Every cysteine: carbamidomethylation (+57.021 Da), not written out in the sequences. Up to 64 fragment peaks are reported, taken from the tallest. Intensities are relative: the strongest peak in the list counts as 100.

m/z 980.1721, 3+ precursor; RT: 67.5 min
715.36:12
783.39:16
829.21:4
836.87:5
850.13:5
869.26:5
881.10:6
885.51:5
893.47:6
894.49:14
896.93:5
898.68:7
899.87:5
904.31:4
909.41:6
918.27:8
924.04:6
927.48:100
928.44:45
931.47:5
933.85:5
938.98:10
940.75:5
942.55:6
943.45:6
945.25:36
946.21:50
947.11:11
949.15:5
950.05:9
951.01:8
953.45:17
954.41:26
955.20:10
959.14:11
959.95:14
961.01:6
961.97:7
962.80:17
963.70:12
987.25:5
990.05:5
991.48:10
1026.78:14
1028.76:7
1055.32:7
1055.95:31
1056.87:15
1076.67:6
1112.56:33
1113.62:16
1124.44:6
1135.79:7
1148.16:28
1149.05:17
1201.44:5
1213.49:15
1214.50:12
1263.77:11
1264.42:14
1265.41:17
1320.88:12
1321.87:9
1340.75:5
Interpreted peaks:
b7	715.36
y18^2	893.47
b9-H2O	909.41
b9	927.48
b9 M+1	928.44
y19^2	950.05
b20-H2O^2	953.45
b20^2	962.80
y22^2	1112.56
y23^2	1148.16
y24^2	1213.49
y25^2	1264.42
y26^2	1320.88
Plausible peptides:
1. GQILTMAN(+0.98)PIIGNGGAPDTTARDELGLNK [0.35]
2. GQILTMANPIIGN(+0.98)GGAPDTTARDELGLNK [0.30]
3. GQILTMANPIIGNGGAPDTTARDELGLN(+0.98)K [0.10]

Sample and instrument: Sample details: material: liver. The protein sample was treated with trypsin for digestion. The spectra were recorded with CID fragmentation. Fragment m/z values are accurate only to about 0.5.